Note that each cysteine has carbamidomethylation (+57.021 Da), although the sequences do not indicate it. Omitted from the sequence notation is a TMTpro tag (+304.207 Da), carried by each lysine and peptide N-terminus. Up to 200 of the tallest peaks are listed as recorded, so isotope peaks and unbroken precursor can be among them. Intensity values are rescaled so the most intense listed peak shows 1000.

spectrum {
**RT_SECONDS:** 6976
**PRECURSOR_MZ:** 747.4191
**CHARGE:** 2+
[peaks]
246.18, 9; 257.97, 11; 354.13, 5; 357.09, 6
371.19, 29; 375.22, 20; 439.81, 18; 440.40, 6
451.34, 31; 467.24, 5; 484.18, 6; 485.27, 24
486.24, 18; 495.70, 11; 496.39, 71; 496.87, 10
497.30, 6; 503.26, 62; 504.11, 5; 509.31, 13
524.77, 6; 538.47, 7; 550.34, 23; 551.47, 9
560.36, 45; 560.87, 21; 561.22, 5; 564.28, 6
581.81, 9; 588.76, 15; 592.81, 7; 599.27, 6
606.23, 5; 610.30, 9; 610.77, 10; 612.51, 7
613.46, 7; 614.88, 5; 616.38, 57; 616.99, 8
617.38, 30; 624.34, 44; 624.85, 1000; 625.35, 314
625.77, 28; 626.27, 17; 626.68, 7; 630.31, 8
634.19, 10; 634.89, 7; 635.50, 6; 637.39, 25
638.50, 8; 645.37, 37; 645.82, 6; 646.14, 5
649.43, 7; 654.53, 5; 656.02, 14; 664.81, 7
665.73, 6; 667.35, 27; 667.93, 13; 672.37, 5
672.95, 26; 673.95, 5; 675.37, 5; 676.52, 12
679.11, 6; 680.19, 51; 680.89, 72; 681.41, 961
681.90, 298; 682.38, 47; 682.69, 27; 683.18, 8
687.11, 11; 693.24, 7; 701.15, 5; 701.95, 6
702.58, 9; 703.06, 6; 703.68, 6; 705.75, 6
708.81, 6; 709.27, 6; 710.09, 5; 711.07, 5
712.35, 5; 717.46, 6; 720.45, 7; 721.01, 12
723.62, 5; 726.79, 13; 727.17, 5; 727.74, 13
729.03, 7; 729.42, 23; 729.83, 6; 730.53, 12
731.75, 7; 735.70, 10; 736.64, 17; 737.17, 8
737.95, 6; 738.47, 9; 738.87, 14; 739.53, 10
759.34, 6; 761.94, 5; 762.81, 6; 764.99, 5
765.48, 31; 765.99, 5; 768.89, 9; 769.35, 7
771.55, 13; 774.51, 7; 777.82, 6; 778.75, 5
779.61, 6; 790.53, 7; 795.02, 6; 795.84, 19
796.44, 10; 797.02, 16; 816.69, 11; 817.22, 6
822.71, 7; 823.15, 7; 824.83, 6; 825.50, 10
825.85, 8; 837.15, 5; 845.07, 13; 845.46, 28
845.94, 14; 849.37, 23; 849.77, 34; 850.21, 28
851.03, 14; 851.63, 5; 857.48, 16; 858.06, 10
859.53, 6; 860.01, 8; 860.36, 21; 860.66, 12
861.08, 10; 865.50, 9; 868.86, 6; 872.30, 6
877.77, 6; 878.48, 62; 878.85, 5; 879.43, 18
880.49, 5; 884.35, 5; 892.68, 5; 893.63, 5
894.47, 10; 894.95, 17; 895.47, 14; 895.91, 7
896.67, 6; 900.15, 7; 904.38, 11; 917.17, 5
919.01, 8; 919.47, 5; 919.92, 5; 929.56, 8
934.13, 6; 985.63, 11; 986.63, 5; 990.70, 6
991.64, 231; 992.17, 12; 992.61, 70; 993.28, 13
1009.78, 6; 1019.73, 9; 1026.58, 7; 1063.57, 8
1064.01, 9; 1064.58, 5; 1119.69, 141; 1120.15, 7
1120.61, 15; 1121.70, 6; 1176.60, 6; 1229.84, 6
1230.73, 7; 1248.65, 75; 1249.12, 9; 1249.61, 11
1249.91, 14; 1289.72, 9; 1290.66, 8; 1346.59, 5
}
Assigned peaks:
503.26: y4
616.38: y5
729.42: y6
637.39: b3
765.48: b4
878.48: b5
991.64: b6
1119.69: b7
1248.65: b8
485.27: y4-H2O
504.11: y4 isotope
638.50: b3 isotope
Rank 1: GFQQLLQELN
Confidence: 90%
Alternative assignments: none found
PTMs: only the fixed ones | Formula: C61[13C]7H109N15[15N]2O20 | Mass error: +1.7 ppm | Share of listed intensity explained: 14% | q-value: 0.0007 | Measured neutral mass: 1492.824 Da | Cleavage: one end was not made by the enzyme

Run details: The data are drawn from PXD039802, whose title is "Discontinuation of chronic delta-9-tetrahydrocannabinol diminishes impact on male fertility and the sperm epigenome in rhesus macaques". Taxon: Macaca mulatta. Sample conditions: run type: fraction series; material: seminal fluid; mixed conditions: pre-THC, moderate THC, heavy THC and post-discontinuation samples plus pooled reference. The proteins had been digested by trypsin. Source instrument: Orbitrap Fusion. Low-resolution MS/MS; allow 0.5 m/z on fragment masses.